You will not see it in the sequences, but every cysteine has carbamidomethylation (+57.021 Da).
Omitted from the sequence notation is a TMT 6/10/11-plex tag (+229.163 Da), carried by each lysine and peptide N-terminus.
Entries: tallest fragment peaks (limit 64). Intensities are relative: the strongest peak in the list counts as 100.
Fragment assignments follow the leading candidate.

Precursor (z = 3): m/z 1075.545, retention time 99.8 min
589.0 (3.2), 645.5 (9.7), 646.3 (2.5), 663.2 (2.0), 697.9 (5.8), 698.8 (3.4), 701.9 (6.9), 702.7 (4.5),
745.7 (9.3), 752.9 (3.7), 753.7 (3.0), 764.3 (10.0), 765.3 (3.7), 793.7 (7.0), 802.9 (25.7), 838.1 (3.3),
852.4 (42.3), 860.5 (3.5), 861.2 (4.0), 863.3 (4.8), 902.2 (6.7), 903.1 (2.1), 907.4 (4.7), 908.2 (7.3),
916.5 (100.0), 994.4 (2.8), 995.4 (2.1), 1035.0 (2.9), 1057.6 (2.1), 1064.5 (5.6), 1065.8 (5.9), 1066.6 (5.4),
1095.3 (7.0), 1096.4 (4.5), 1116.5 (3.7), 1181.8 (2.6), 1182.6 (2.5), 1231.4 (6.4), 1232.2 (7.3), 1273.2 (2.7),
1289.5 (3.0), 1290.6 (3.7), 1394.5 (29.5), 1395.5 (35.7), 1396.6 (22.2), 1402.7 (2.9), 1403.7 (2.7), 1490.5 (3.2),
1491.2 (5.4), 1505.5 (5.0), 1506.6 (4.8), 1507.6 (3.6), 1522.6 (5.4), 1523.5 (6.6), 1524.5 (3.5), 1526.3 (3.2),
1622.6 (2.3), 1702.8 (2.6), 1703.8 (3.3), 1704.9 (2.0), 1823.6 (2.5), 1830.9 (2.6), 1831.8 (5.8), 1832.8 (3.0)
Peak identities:
663.2	y5+
764.3	y6+ +T
863.3	y7+ +V
994.4	y8+ +M
1394.5	y12+
1522.6	y13+ +Q
1402.7	b10+
701.9	b10++
745.7	b11++ +S
1702.8	b13+ +NV
852.4	b13++
1830.9	b14+ +Q
916.5	b14++
1065.8	b17++ +PSD
1181.8	b19++ +TM
645.5	b9++ or b3-NH3+
765.3	y6+ isotope
995.4	y8+ isotope
1403.7	b10+ isotope
1703.8	b13+ isotope
Likeliest peptide: YRIEQGSLILSNVQPSDTMVTQCEAR (0.99)
Calculated mass: 3223.6168 Da; Intensity explained: 50%; Bonds covered: 9 of 25; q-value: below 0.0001

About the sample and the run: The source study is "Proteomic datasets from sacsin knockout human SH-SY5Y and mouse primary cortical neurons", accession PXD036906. The sample was taken from Mus musculus. For digestion, trypsin was used. Fragmentation mode: CID. The fragment scans are low resolution (about ±0.5 m/z).